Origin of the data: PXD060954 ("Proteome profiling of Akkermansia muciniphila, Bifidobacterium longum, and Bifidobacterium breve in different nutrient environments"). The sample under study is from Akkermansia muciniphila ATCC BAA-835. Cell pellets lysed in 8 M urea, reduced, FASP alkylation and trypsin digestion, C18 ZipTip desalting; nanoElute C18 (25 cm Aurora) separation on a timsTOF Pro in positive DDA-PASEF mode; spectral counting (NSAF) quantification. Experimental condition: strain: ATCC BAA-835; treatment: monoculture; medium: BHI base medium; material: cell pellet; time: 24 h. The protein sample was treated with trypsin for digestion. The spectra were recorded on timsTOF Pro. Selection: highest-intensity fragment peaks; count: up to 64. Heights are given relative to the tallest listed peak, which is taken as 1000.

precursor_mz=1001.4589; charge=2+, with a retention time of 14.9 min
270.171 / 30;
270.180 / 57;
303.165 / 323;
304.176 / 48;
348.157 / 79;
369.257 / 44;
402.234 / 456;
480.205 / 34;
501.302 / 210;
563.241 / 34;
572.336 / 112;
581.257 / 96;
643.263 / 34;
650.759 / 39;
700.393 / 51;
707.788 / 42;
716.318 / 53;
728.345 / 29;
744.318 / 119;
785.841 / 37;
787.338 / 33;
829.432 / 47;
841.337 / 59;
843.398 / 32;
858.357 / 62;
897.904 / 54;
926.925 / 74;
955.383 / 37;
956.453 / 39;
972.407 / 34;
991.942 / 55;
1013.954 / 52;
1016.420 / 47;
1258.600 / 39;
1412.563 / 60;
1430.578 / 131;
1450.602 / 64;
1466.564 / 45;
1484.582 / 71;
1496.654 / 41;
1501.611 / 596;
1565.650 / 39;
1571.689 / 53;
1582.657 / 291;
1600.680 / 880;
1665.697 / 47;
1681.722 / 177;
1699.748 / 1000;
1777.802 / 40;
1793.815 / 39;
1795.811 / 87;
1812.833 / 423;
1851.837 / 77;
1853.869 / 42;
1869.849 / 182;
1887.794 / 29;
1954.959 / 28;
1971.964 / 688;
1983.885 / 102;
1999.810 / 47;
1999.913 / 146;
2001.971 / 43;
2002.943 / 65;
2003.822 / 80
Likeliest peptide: TTYNTYNNSNEQAVVLGN
Estimated confidence: almost certain, 99%
Modified residues: none | Chemical formula: C84H128N24O33 | Error: -2.2 ppm | Intensity explained: 72% | Backbone bonds with an ion: 13 of 17 | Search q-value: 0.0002 | Specificity: one end was not made by the enzyme
Fragment matches: {"270.180": "internal-AVV", "303.165": "y3", "348.157": "b3-H2O", "402.234": "y4", "480.205": "b4", "501.302": "y5", "563.241": "b5-H2O", "572.336": "y6", "581.257": "b5", "700.393": "y7", "716.318": "a6", "744.318": "b6", "829.432": "y8", "841.337": "b7-NH3", "858.357": "b7", "955.383": "b8-NH3", "972.407": "b8", "1258.600": "y12", "1412.563": "b12-H2O", "1430.578": "b12", "1484.582": "b13-NH3", "1501.611": "b13", "1582.657": "b14-H2O", "1600.680": "b14", "1681.722": "b15-H2O", "1699.748": "b15", "1795.811": "b16-NH3", "1812.833": "b16", "1851.837": "b17-H2O", "1869.849": "b17"}